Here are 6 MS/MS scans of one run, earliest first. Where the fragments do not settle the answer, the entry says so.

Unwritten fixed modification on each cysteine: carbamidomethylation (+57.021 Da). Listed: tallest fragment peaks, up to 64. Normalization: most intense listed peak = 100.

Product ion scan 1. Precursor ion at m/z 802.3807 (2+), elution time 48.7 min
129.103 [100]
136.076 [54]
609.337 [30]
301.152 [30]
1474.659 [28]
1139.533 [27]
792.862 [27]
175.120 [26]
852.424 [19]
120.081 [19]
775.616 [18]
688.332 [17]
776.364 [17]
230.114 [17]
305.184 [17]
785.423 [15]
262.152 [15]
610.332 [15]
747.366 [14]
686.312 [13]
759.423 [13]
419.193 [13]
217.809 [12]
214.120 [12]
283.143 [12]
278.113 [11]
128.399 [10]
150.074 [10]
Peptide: KGDYGTEQDFSLSR picked at isotope +1 0.99
Chemical formula: C68H103N19O26
Fragment matches:
129.103 [100] ?
136.076 [54] imm Y
609.337 [30] y5
301.152 [30] b3
1474.659 [28] y13
1139.533 [27] y10
792.862 [27] ?
175.120 [26] y1
852.424 [19] y7
120.081 [19] imm F
775.616 [18] ?
688.332 [17] ?
776.364 [17] ?
230.114 [17] ?
305.184 [17] ?
785.423 [15] ?
262.152 [15] y2
610.332 [15] ?
747.366 [14] ?
686.312 [13] ?
759.423 [13] ?
419.193 [13] ?
217.809 [12] ?
214.120 [12] ?
283.143 [12] b3-18
278.113 [11] ?
128.399 [10] ?
150.074 [10] ?

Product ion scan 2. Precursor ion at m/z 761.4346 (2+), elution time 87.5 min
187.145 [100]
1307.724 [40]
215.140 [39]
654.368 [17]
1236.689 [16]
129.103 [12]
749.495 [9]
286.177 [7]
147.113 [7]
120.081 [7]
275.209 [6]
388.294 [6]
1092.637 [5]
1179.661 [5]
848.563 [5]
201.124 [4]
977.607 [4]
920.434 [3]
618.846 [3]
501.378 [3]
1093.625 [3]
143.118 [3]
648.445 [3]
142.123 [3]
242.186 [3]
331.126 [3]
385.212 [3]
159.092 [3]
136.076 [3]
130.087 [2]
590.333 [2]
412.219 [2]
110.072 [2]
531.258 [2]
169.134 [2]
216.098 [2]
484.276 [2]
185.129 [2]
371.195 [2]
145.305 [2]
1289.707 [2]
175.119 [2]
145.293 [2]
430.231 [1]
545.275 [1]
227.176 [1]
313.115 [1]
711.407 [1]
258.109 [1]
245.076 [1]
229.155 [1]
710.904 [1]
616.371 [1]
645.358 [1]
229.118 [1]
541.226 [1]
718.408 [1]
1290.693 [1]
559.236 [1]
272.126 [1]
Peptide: TIAGSDEVTFILKK 0.99
Chemical formula: C69H116N16O22
Fragment matches:
187.145 [100] a2
1307.724 [40] y12
215.140 [39] b2
654.368 [17] y12^2
1236.689 [16] y11
129.103 [12] y1-18
749.495 [9] y6
286.177 [7] b3
147.113 [7] y1
120.081 [7] imm F
275.209 [6] y2
388.294 [6] y3
1092.637 [5] y9
1179.661 [5] y10
848.563 [5] y7
201.124 [4] int VT
977.607 [4] y8
920.434 [3] ?
618.846 [3] y11^2
501.378 [3] y4
1093.625 [3] ?
143.118 [3] ?
648.445 [3] y5
142.123 [3] ?
242.186 [3] int LK
331.126 [3] int AGSD
385.212 [3] ?
159.092 [3] ?
136.076 [3] ?
130.087 [2] y1-17
590.333 [2] y10^2
412.219 [2] b5-18
110.072 [2] ?
531.258 [2] ?
169.134 [2] ?
216.098 [2] int AGS
484.276 [2] ?
185.129 [2] int IA
371.195 [2] ?
145.305 [2] ?
1289.707 [2] y12-18
175.119 [2] ?
145.293 [2] ?
430.231 [1] b5
545.275 [1] ?
227.176 [1] int IL
313.115 [1] ?
711.407 [1] y13^2+i
258.109 [1] ?
245.076 [1] int DE
229.155 [1] ?
710.904 [1] y13^2
616.371 [1] ?
645.358 [1] y12-18^2
229.118 [1] int EV
541.226 [1] ?
718.408 [1] ?
1290.693 [1] y12-17
559.236 [1] ?
272.126 [1] ?

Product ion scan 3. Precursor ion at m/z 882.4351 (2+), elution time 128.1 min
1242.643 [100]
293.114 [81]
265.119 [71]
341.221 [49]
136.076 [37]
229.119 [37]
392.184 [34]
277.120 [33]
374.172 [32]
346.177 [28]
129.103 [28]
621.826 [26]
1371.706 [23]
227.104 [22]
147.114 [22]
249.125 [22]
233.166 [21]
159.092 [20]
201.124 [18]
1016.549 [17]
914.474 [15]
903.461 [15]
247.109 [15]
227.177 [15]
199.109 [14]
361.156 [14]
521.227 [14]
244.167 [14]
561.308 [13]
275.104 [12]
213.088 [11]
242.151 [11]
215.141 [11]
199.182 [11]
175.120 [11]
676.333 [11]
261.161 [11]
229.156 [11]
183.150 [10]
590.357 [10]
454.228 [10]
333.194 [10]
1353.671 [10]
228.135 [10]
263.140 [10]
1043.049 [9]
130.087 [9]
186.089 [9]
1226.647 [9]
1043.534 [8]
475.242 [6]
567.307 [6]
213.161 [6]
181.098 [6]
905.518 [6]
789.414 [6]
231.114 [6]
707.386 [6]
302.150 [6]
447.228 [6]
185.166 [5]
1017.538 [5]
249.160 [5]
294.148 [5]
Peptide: EYVEPELNIDDLWK picked at isotope +1 0.99
Chemical formula: C81H119N17O27
Fragment matches:
1242.643 [100] y10
293.114 [81] b2
265.119 [71] a2
341.221 [49] int LNI
136.076 [37] imm Y
229.119 [37] int VE
392.184 [34] b3
277.120 [33] ?
374.172 [32] b3-18
346.177 [28] ?
129.103 [28] y1-18
621.826 [26] y10^2
1371.706 [23] ?
227.104 [22] int EP
147.114 [22] y1
249.125 [22] ?
233.166 [21] ?
159.092 [20] imm W
201.124 [18] int VE-28
1016.549 [17] y8
914.474 [15] ?
903.461 [15] y7
247.109 [15] ?
227.177 [15] ?
199.109 [14] int EP-28
361.156 [14] ?
521.227 [14] b4
244.167 [14] ?
561.308 [13] y4
275.104 [12] b2-18
213.088 [11] ?
242.151 [11] ?
215.141 [11] ?
199.182 [11] ?
175.120 [11] ?
676.333 [11] y5
261.161 [11] ?
229.156 [11] ?
183.150 [10] ?
590.357 [10] ?
454.228 [10] ?
333.194 [10] y2
1353.671 [10] y11-18
228.135 [10] int LN
263.140 [10] int YV
1043.049 [9] ?
130.087 [9] y1-17
186.089 [9] ?
1226.647 [9] ?
1043.534 [8] ?
475.242 [6] ?
567.307 [6] ?
213.161 [6] ?
181.098 [6] ?
905.518 [6] ?
789.414 [6] y6
231.114 [6] ?
707.386 [6] ?
302.150 [6] ?
447.228 [6] ?
185.166 [5] ?
1017.538 [5] ?
249.160 [5] ?
294.148 [5] ?

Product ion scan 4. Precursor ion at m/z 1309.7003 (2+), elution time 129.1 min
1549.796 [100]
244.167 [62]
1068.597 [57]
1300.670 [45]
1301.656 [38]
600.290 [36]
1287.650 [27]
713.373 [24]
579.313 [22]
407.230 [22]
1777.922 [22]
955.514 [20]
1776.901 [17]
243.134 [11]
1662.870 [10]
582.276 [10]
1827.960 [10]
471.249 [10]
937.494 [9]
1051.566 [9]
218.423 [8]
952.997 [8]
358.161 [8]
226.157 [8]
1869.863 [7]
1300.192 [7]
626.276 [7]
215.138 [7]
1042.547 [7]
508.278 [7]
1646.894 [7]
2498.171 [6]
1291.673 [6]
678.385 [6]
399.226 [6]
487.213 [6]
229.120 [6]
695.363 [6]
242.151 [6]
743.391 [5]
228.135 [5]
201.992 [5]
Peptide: ELLDEIKNLPVQEGDVFVATYPK picked at isotope +1 0.99
Chemical formula: C120H189N27O38
Fragment matches:
1549.796 [100] y14
244.167 [62] y2
1068.597 [57] b9
1300.670 [45] precursor-17^2
1301.656 [38] ?
600.290 [36] b5
1287.650 [27] ?
713.373 [24] b6
579.313 [22] y5
407.230 [22] y3
1777.922 [22] ?
955.514 [20] b8
1776.901 [17] y16
243.134 [11] b2
1662.870 [10] y15
582.276 [10] b5-18
1827.960 [10] ?
471.249 [10] b4
937.494 [9] b8-18
1051.566 [9] b9-17
218.423 [8] ?
952.997 [8] ?
358.161 [8] int LDE
226.157 [8] y2-18
1869.863 [7] ?
1300.192 [7] precursor-18^2
626.276 [7] int PVQEGD
215.138 [7] a2
1042.547 [7] ?
508.278 [7] y4
1646.894 [7] ?
2498.171 [6] ?
1291.673 [6] ?
678.385 [6] y6
399.226 [6] ?
487.213 [6] ?
229.120 [6] int LD
695.363 [6] b6-18
242.151 [6] ?
743.391 [5] ?
228.135 [5] int NL
201.992 [5] ?

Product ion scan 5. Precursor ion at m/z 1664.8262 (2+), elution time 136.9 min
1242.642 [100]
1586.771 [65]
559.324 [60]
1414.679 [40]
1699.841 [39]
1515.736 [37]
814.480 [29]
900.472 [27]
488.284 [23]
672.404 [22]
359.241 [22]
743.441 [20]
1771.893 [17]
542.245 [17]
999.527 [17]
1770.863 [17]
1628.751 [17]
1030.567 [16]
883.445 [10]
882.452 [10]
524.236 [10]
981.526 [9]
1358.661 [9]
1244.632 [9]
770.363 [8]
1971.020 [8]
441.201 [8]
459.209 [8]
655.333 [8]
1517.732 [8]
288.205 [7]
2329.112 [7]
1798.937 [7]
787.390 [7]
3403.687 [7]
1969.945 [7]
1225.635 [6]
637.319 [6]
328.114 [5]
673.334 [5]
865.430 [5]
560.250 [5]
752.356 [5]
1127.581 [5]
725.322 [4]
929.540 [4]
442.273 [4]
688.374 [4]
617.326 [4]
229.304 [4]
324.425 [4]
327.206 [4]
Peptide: TLDETINLVDEDGNVIATGDPDTDAAIAEAIR picked at isotope +1 0.99
Chemical formula: C139H227N37O57
Fragment matches:
1242.642 [100] y12
1586.771 [65] y16
559.324 [60] y5
1414.679 [40] y14
1699.841 [39] y17
1515.736 [37] y15
814.480 [29] y8
900.472 [27] b8
488.284 [23] y4
672.404 [22] y6
359.241 [22] y3
743.441 [20] y7
1771.893 [17] ?
542.245 [17] b5-18
999.527 [17] b9
1770.863 [17] ?
1628.751 [17] b15
1030.567 [16] y10
883.445 [10] b8-17
882.452 [10] b8-18
524.236 [10] ?
981.526 [9] b9-18
1358.661 [9] ?
1244.632 [9] ?
770.363 [8] b7-17
1971.020 [8] ?
441.201 [8] b4-18
459.209 [8] b4
655.333 [8] b6-18
1517.732 [8] ?
288.205 [7] y2
2329.112 [7] y23
1798.937 [7] y18
787.390 [7] b7
3403.687 [7] ?
1969.945 [7] y20
1225.635 [6] ?
637.319 [6] ?
328.114 [5] int DPD
673.334 [5] b6
865.430 [5] ?
560.250 [5] b5
752.356 [5] ?
1127.581 [5] y11-18
725.322 [4] ?
929.540 [4] ?
442.273 [4] ?
688.374 [4] ?
617.326 [4] ?
229.304 [4] ?
324.425 [4] ?
327.206 [4] int NLV

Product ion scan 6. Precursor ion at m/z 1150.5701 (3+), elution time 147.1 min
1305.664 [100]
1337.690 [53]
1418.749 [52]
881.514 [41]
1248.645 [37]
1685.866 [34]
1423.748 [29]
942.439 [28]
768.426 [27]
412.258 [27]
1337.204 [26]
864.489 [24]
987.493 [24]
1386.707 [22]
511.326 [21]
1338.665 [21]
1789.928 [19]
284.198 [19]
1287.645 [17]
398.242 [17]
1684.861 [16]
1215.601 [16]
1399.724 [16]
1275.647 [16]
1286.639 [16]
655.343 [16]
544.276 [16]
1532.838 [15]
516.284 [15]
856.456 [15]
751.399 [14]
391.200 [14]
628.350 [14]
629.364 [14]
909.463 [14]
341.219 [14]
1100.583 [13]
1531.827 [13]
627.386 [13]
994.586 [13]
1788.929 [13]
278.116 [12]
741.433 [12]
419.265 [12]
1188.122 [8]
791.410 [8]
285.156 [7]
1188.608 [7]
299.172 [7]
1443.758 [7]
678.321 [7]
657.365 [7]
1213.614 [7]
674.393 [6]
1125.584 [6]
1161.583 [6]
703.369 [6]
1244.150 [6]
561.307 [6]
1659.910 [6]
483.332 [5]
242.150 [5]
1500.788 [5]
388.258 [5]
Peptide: FSHAEQELPLTNYNIEYLADLMDNPELIR picked at isotope +1 0.60; else FSHAEQELPLTNYN[+0.9840]IEYLADLMDNPELIR 0.15; else FSHAEQELPLTN[+0.9840]YNIEYLADLMDNPELIR 0.10
The 1 Da shift has two readings: isotope or deamidation.
Fragment matches, assuming the first:
1305.664 [100] ?
1337.690 [53] ?
1418.749 [52] ?
881.514 [41] ?
1248.645 [37] ?
1685.866 [34] ?
1423.748 [29] ?
942.439 [28] b8
768.426 [27] ?
412.258 [27] ?
1337.204 [26] ?
864.489 [24] ?
987.493 [24] y8
1386.707 [22] ?
511.326 [21] ?
1338.665 [21] ?
1789.928 [19] ?
284.198 [19] ?
1287.645 [17] y11+i
398.242 [17] ?
1684.861 [16] ?
1215.601 [16] y10
1399.724 [16] y12
1275.647 [16] ?
1286.639 [16] y11
655.343 [16] ?
544.276 [16] ?
1532.838 [15] ?
516.284 [15] ?
856.456 [15] y7
751.399 [14] ?
391.200 [14] ?
628.350 [14] ?
629.364 [14] ?
909.463 [14] ?
341.219 [14] ?
1100.583 [13] y9
1531.827 [13] ?
627.386 [13] y5
994.586 [13] ?
1788.929 [13] ?
278.116 [12] ?
741.433 [12] y6
419.265 [12] ?
1188.122 [8] ?
791.410 [8] ?
285.156 [7] ?
1188.608 [7] ?
299.172 [7] ?
1443.758 [7] ?
678.321 [7] ?
657.365 [7] ?
1213.614 [7] ?
674.393 [6] ?
1125.584 [6] ?
1161.583 [6] ?
703.369 [6] ?
1244.150 [6] ?
561.307 [6] ?
1659.910 [6] ?
483.332 [5] ?
242.150 [5] ?
1500.788 [5] ?
388.258 [5] ?

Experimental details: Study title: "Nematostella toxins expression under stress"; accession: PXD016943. Biological source: Nematostella vectensis. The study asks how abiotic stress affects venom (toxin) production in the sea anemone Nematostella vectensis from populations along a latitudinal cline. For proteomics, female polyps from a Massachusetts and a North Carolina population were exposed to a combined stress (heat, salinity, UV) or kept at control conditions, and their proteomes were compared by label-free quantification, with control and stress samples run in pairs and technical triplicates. Recorded for this sample: material: whole polyps (3 females pooled); strain: North Carolina population; treatment: control (20 °C, normal conditions). Proteins were subjected to digestion with trypsin. MS2 spectra: HCD, acquired on Q Exactive.